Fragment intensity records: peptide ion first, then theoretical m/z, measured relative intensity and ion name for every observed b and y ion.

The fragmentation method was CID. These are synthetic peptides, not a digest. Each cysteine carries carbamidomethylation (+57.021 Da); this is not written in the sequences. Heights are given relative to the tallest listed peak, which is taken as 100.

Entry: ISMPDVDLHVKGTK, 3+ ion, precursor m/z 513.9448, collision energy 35
201.123 11 b2
332.164 2 b3
391.748 13 y7²⁺
498.795 10 y9²⁺
504.745 5 b9²⁺
544.244 1 b5
556.309 4 y10²⁺
604.835 100 y11²⁺
646.837 2 b12²⁺
670.356 72 y12²⁺
697.361 1 b13²⁺
713.872 100 y13²⁺
758.339 2 b7

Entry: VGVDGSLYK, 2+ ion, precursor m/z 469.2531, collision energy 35
147.113 4 y1
157.097 15 b2
256.166 14 b3
310.176 9 y2
371.193 26 b4
391.208 36 y7²⁺
419.719 2 y8²⁺
423.260 3 y3
428.214 2 b5
510.292 4 y4
567.314 45 y5
628.330 2 b7
682.341 100 y6
781.409 55 y7
791.393 5 b8
838.430 63 y8

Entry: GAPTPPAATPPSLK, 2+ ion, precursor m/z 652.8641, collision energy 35
327.166 7 b4
489.785 83 y10²⁺
541.334 9 y5
588.835 100 y12²⁺
642.382 3 y6
663.346 2 b8
713.419 1 y7
764.394 7 b9
881.509 4 y9
978.562 29 y10
1079.609 2 y11

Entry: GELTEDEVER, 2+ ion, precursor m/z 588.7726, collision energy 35
175.119 11 y1
187.071 12 b2
300.155 19 b3
304.162 19 y2
324.153 2 y5²⁺
388.675 3 y6²⁺
401.203 26 b4
403.230 20 y3
439.199 5 y7²⁺
495.741 74 y8²⁺
530.246 28 b5
532.273 23 y4
560.262 17 y9²⁺
645.273 6 b6
647.299 57 y5
774.315 11 b7
776.342 69 y6
873.384 13 b8
877.390 100 y7
990.474 23 y8
1002.426 19 b9

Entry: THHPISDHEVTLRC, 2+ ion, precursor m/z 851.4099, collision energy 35
239.114 2 b2
376.173 25 b3
448.234 3 y3
527.739 1 b9²⁺
549.281 6 y4
586.310 2 b5
615.301 3 y10²⁺
648.350 5 y5
663.827 19 y11²⁺
673.342 6 b6
732.357 100 y12²⁺
762.389 15 b13²⁺
777.392 5 y6
788.369 21 b7
800.886 6 y13²⁺
914.451 29 y7
925.427 2 b8
1029.478 4 y8
1054.470 3 b9
1116.510 10 y9
1153.538 4 b10
1229.594 7 y10
1326.647 90 y11
1463.706 8 y12

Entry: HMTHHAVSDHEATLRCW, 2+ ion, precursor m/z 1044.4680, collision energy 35
370.154 3 b3
507.213 5 b4
508.722 2 b9²⁺
521.229 4 y3
634.313 4 y4
644.272 10 b5
677.291 2 b12²⁺
687.317 3 y11²⁺
715.309 12 b6
735.361 8 y5
784.357 2 b14²⁺
791.365 10 y13²⁺
806.398 20 y6
814.378 19 b7
859.894 18 y14²⁺
862.408 13 b15²⁺
901.410 7 b8
910.418 37 y15²⁺
935.440 10 y7
942.423 8 b16²⁺
975.939 18 y16²⁺
1016.437 66 b9
1072.499 100 y8
1153.496 6 b10
1187.526 8 y9
1274.558 26 y10
1282.538 9 b11
1353.575 5 b12
1373.627 21 y11
1444.664 24 y12
1454.623 2 b13
1567.707 2 b14
1581.723 19 y13
1718.782 6 y14
1819.829 2 y15

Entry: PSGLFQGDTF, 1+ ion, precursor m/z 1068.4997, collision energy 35
355.198 6 b4
502.266 15 b5
567.241 19 y5
630.325 37 b6
687.346 9 b7
714.309 25 y6
802.373 100 b8
827.393 2 y7
884.415 8 y8
903.421 42 b9
971.447 5 y9

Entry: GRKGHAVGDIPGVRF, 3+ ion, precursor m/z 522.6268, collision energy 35
166.086 1 y1
214.130 2 b2
268.656 4 b5²⁺
288.169 14 y5²⁺
304.175 15 b6²⁺
322.187 1 y2
344.711 12 y6²⁺
353.709 30 b7²⁺
382.220 6 b8²⁺
421.256 1 y3
430.735 5 y8²⁺
439.733 35 b9²⁺
478.277 8 y4
496.275 90 b10²⁺
536.305 5 b5
544.802 3 b11²⁺
575.330 100 y5
584.317 1 y11²⁺
607.342 4 b6
622.847 2 b13²⁺
676.875 1 y13²⁺
688.414 17 y6
803.441 5 y7
860.462 24 y8
878.459 2 b9
959.531 5 y9
991.543 5 b10
1030.568 1 y10

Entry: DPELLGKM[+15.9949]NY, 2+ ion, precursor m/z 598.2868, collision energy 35
182.081 7 y1
213.087 5 b2
296.124 7 y2
314.642 1 y5²⁺
342.130 29 b3
371.184 2 y6²⁺
427.726 8 y7²⁺
443.159 7 y3
450.728 2 b8²⁺
455.214 47 b4
492.247 1 y8²⁺
507.750 30 b9²⁺
540.773 15 y9²⁺
568.298 92 b5
571.254 14 y4
625.319 11 b6
628.276 100 y5
741.360 55 y6
753.414 9 b7
854.444 13 y7
900.450 20 b8
983.487 2 y8
1014.492 20 b9